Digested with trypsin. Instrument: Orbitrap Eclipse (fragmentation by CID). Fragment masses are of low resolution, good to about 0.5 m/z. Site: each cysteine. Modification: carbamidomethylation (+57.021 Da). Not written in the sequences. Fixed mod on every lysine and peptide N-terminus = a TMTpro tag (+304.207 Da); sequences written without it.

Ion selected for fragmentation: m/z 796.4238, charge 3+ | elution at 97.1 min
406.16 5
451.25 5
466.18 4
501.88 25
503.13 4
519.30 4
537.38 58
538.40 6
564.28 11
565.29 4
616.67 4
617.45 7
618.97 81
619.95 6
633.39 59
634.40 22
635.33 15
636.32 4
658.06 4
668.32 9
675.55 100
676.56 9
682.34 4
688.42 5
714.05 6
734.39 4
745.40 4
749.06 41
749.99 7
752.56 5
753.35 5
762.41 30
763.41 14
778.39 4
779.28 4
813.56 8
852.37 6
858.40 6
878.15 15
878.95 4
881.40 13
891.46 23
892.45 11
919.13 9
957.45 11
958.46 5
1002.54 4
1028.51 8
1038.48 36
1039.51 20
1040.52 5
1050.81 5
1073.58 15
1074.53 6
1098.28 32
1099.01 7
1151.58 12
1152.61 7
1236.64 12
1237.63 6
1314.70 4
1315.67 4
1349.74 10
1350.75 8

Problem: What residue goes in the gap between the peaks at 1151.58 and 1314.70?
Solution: Delta = 163.12; match: tyrosine (Y) (residue mass 163.06).

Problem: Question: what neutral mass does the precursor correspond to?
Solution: Evaluating 3 × (m/z − 1.00728) gives 2386.250 Da.

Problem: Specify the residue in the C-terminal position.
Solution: Arginine, symbol R.

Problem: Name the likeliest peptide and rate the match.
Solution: AGLAAGADAAYIFEEPFTIR (confident)

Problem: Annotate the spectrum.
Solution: 501.88 b9^2; 519.30 y4-NH3; 537.38 b10^2; 617.45 b4; 618.97 b11^2; 633.39 y5; 634.40 y5 M+1; 658.06 y10^2; 675.55 b12^2; 688.42 b5; 749.06 b13^2; 762.41 y6; 763.41 y6 M+1; 813.56 b14^2; 878.15 b15^2; 891.46 y7; 892.45 y7 M+1; 1002.54 b9; 1038.48 y8; 1039.51 y8 M+1; 1073.58 b10; 1074.53 b10 M+1; 1098.28 b19-H2O^2; 1151.58 y9; 1152.61 y9 M+1; 1236.64 b11; 1237.63 b11 M+1; 1314.70 y10; 1315.67 y10 M+1; 1349.74 b12; 1350.75 b12 M+1

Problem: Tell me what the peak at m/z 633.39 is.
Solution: Identity of m/z 633.39: y5 - the last 5 residues (PFTIR), charge 1+.

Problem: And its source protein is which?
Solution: ATP-dependent 6-phosphofructokinase, muscle type (PFKM, P08237), residues 584 to 603.